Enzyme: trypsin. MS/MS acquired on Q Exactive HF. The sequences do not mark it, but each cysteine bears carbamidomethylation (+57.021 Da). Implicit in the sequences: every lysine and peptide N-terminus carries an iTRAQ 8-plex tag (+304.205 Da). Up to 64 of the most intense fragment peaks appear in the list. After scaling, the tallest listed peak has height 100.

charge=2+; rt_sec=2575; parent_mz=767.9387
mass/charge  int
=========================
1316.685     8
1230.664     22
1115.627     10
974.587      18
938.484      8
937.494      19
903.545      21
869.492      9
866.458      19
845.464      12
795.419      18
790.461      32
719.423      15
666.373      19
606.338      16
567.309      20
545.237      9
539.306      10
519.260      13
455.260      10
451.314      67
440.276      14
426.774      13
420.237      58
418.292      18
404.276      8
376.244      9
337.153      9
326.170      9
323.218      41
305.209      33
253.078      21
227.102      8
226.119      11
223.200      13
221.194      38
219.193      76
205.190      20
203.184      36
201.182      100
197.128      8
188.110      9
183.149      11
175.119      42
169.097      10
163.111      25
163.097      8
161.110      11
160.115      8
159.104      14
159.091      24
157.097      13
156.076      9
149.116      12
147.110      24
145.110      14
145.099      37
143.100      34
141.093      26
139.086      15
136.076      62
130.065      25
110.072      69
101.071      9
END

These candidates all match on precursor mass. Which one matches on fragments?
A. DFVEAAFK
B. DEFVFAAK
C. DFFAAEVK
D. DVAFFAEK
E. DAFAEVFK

Candidate A, DFVEAAFK. Matched b and y ions per candidate: 9 for A, 4 for B, 4 for C, 3 for D and 4 for E.

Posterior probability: 99%
Ions assigned:
mz,ion
305.209,whole tag
420.237,b1
451.314,y1
539.306,a2
567.309,b2
666.373,b3
795.419,b4
866.458,b5
869.492,y5
937.494,b6
1115.627,y7